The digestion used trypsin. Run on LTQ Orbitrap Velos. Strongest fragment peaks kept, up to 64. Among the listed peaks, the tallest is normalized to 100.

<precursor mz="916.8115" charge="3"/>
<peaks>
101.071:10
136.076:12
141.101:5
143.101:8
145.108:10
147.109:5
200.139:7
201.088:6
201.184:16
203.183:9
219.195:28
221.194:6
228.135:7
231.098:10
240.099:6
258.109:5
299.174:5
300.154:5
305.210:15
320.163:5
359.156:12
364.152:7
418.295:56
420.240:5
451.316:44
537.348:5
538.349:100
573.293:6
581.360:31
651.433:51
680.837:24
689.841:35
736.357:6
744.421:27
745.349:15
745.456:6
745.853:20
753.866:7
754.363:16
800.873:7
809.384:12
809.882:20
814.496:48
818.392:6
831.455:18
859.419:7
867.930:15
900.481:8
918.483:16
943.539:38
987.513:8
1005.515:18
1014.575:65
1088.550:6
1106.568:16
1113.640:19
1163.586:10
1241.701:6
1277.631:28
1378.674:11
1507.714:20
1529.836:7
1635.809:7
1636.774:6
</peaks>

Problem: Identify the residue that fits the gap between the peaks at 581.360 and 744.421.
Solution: That is a gap of 163.061, so it matches tyrosine (Y) (residue mass 163.063).

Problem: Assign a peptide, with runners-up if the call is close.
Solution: [+304.2054]-IYYSSSTGNTEQVAEYISK[+304.2054] [99%]

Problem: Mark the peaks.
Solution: y1 = 451.316, y2 = 538.349, y3 = 651.433, y4 = 814.496, y5 = 943.539, y6 = 1014.575, y7 = 1113.640, y8 = 1241.701, b1 = 418.295, b2 = 581.360, b3 = 744.421, b4 = 831.455, b5 = 918.483, b6 = 1005.515, b7 = 1106.568, b8 = 1163.586, b9 = 1277.631, b10 = 1378.674, b11 = 1507.714, b5-H2O = 900.481, b6-H2O = 987.513, b7-H2O = 1088.550, internal-QV-CO = 200.139, internal-AE = 201.088, internal-QV = 228.135, internal-TE = 231.098, internal-EQ-H2O = 240.099, internal-EQ = 258.109, internal-VAE = 300.154, internal-TEQ = 359.156, internal-AEY = 364.152, Q immonium = 101.071, Y immonium = 136.076, cleaved tag = 305.210

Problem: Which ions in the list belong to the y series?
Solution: y1, y2, y3, y4, y5, y6, y7 and y8.

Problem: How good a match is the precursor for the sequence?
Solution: Theoretical m/z = 916.8111, thus error = +0.4 ppm.

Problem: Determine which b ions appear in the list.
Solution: b1, b2, b3, b4, b5, b6, b7, b8, b9, b10 and b11.